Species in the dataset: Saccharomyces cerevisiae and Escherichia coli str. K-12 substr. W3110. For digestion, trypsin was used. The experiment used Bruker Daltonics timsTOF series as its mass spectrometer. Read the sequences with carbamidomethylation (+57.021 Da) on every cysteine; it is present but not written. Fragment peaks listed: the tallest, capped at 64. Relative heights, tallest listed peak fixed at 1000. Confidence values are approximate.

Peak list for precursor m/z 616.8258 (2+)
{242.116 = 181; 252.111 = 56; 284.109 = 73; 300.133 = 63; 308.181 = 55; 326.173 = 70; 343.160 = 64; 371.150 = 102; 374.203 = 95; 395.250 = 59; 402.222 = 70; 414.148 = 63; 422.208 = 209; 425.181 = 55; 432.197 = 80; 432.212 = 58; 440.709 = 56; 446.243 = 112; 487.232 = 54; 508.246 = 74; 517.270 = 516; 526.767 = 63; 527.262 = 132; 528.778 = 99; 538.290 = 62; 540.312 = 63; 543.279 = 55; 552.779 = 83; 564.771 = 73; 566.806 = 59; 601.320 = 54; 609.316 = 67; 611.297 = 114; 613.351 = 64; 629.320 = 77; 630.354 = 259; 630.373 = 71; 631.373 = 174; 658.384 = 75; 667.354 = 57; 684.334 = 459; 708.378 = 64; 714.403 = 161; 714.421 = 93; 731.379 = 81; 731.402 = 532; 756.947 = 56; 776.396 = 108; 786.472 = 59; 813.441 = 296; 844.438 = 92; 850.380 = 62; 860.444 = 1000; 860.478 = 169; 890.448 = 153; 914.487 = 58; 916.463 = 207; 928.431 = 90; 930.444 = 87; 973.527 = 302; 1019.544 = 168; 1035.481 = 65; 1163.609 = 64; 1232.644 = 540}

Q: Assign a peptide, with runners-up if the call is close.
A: ASTIETLAAAER (confidence 99%)

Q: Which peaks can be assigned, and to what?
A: 517.270 -> y5; 630.354 -> y6; 731.402 -> y7; 860.444 -> y8; 973.527 -> y9; 422.208 -> y8-NH3^2+; 242.116 -> b3-H2O; 1232.644 -> precursor; 343.160 -> internal-AAAE

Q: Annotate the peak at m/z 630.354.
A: m/z 630.354 is y6: the last 6 residues (LAAAER), charge 1+.

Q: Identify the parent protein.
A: Histidinol dehydrogenase (hisD, Q8X8T3, Escherichia coli), residues 404 to 415.